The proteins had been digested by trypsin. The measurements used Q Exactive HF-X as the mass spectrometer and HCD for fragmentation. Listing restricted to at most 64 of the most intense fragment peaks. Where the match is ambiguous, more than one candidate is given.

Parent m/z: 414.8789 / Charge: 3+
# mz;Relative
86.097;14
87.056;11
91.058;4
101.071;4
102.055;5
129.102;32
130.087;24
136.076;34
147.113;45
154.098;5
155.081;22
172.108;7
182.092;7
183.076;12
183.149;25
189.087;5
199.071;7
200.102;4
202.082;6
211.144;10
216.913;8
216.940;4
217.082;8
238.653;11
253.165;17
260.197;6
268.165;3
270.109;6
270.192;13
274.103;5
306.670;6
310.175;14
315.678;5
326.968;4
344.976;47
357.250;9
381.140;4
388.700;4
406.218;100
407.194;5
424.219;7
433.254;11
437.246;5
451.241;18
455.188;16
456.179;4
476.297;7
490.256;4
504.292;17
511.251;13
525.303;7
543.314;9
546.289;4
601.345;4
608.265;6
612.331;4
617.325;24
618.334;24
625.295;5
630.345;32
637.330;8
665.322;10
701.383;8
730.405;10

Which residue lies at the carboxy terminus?
Lysine, written K.

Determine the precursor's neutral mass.
1241.615 Da, the result of (m/z minus 1.00728) times 3.

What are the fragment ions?
147.113 y(1)+ +K; 310.175 y(2)+ +Y; 424.219 y(3)+ +N; 511.251 y(4)+ +S; 625.295 y(5)+ +N; 270.192 b(2)+ +LR; 433.254 b(3)+ +Y; 504.292 b(4)+ +A; 618.334 b(5)+ +N; 129.102 y(1)-H2O+; 130.087 y(1)-NH3+; 407.194 y(3)-NH3+; 608.265 y(5)-NH3+; 253.165 b(2)-NH3+; 476.297 a(4)+; 86.097 Imm-L/I; 87.056 Imm-N; 136.076 Imm-Y

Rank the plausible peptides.
LRYANNSNYK
Confidence: near certain

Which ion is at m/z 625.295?
What appears at m/z 625.295 is y(5)+, namely the last 5 residues (NSNYK), charge 1+.

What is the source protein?
Protein mago nashi homolog 2 (Magohb, Q9CQL1), residues 32 to 41; the same sequence is also encoded elsewhere (other genes: 1).